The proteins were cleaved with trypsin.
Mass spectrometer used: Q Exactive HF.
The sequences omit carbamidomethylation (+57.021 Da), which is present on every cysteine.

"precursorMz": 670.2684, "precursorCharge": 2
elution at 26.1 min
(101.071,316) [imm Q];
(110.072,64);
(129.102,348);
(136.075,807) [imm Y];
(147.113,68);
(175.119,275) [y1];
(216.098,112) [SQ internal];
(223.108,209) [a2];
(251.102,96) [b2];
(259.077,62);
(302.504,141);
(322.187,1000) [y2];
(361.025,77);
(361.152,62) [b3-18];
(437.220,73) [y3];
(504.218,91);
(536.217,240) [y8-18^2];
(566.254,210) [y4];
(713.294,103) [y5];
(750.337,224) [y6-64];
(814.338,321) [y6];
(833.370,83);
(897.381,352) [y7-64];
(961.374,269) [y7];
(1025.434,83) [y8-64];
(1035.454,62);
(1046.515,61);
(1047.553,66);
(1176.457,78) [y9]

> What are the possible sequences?
YSQM[Oxidation]TM[Oxidation]EDFR
Match confidence: very high
Competing matches: none

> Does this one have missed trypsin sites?
The peptide contains none.

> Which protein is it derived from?
ATP synthase subunit d, mitochondrial (100120253, A0A7M6UVL4), residues 127 to 136.